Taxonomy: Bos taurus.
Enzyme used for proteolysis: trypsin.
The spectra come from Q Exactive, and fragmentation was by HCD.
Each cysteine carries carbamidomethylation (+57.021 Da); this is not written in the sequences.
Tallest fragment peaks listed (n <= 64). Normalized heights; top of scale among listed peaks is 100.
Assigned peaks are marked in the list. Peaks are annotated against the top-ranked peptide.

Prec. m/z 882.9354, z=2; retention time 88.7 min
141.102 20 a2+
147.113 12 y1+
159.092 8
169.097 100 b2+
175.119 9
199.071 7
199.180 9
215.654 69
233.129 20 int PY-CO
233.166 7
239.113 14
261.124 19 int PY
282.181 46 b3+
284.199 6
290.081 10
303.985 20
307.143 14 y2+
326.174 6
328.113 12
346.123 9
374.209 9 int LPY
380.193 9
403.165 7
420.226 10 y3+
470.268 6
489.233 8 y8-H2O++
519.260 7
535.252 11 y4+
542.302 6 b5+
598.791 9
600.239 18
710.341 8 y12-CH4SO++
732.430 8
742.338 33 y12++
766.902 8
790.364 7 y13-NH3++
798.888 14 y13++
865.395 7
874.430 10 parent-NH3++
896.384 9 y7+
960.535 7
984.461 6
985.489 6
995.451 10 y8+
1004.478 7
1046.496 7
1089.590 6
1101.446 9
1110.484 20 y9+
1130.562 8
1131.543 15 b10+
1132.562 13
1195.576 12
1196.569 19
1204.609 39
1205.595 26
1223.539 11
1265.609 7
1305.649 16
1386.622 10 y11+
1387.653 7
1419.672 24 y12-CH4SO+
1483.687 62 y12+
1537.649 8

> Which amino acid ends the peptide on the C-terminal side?
Lysine (K)

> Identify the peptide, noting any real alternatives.
PALPYLDVDM[+15.9949]VDICK
Assignment confidence: almost certain, 99%
Could also be: none

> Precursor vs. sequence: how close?
m/z calculated: 882.9310. Resulting error: +5.0 ppm.